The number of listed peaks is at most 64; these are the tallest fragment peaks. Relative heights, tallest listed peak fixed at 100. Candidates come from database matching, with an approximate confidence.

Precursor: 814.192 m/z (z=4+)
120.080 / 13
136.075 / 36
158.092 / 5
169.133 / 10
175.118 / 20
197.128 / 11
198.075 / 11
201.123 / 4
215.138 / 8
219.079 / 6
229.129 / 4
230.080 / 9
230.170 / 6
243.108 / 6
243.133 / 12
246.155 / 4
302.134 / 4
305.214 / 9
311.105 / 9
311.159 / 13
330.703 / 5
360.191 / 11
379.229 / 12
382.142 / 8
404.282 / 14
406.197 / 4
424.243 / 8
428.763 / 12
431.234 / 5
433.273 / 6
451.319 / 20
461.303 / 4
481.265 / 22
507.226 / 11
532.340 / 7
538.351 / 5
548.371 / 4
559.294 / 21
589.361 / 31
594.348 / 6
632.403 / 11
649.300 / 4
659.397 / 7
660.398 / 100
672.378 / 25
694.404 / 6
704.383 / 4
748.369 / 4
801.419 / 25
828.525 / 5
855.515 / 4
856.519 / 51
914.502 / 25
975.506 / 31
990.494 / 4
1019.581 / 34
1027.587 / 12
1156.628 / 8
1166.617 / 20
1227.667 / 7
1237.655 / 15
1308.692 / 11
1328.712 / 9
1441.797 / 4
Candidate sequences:
* [+304.2071]-VGAGAPVYM[+15.9949]AAVLEYLTAEILELAGNAAR (99%)
Mods: a TMTpro tag on the N-terminus and oxidation on M9
Elemental formula: C140[13C]7H238N34[15N]2O44S
Calculated mass: 3252.7389 Da
Bond coverage: 22 of 28
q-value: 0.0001
Observed mass: 3252.739 Da
Residues whose order the peaks leave open: P6-V7, V12-Y15, A24-G25, N26-A27
Explained peaks:
| m/z | ion |
|---|---|
| 136.075 | immonium Y |
| 158.092 | y1-NH3 |
| 169.133 | internal-PV-CO |
| 175.118 | y1 |
| 197.128 | internal-PV |
| 215.138 | internal-LT |
| 219.079 | internal-M[+15.9949]A |
| 229.129 | y2-NH3 |
| 243.108 | internal-AGN |
| 243.133 | internal-LE |
| 246.155 | y2 |
| 302.134 | internal-TAE |
| 305.214 | cleaved tag |
| 311.105 | internal-YM[+15.9949] |
| 360.191 | internal-PVY |
| 382.142 | internal-YM[+15.9949]A |
| 404.282 | b1 |
| 406.197 | internal-LEY |
| 431.234 | y4 |
| 461.303 | b2 |
| 507.226 | internal-PVYM[+15.9949] |
| 532.340 | b3 |
| 559.294 | y6 |
| 589.361 | b4 |
| 632.403 | a5 |
| 649.300 | internal-PVYM[+15.9949]AA |
| 660.398 | b5 |
| 672.378 | y7 |
| 801.419 | y8 |
| 828.525 | a7 |
| 856.519 | b7 |
| 914.502 | y9 |
| 1019.581 | b8 |
| 1027.587 | y10 |
| 1156.628 | y11 |
| 1166.617 | b9 |
| 1227.667 | y12 |
| 1237.655 | b10 |
| 1308.692 | b11 |
| 1328.712 | y13 |
| 1441.797 | y14 |

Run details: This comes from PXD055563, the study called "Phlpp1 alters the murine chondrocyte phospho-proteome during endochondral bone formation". The sample was obtained from Mus musculus. Peptides were generated by digestion with trypsin. Data acquired on Orbitrap Fusion Lumos.